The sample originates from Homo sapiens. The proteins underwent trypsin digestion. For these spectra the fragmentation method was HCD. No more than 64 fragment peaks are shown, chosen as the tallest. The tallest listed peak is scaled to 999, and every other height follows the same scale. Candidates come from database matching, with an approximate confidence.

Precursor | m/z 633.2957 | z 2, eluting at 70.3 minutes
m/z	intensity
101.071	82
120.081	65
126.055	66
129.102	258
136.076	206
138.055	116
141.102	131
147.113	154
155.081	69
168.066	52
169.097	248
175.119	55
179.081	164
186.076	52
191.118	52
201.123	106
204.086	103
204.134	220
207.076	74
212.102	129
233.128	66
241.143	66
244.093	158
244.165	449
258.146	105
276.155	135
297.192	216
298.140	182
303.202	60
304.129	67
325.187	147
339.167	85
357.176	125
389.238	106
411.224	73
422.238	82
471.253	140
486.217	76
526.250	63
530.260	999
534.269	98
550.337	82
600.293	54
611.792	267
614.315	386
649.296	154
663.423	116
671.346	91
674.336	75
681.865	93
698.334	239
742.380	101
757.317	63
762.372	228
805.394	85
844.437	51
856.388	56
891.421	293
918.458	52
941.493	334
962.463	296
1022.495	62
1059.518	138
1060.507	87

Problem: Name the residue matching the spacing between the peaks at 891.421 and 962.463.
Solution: Observed 71.042, residue mass 71.037, matched to alanine (A).

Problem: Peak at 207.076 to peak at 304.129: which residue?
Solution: The residue mass of proline (P) is 97.053, which matches the gap of 97.053.

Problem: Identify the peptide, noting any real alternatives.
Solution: [Carbamyl]-YPAELDC[Carbamidomethyl]AVGK
Conf.: 0.99

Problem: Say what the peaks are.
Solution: y1-H2O 129.102, imm Y 136.076, y1 147.113, a1 179.081, y2 204.134, b1 207.076, internal PAE 298.140, y3 303.202, b2 304.129, internal PAEL 411.224, internal PAELD 526.250, y10²⁺ 530.260, y5 534.269, y6 649.296, y8 891.421, y9 962.463, y10 1059.518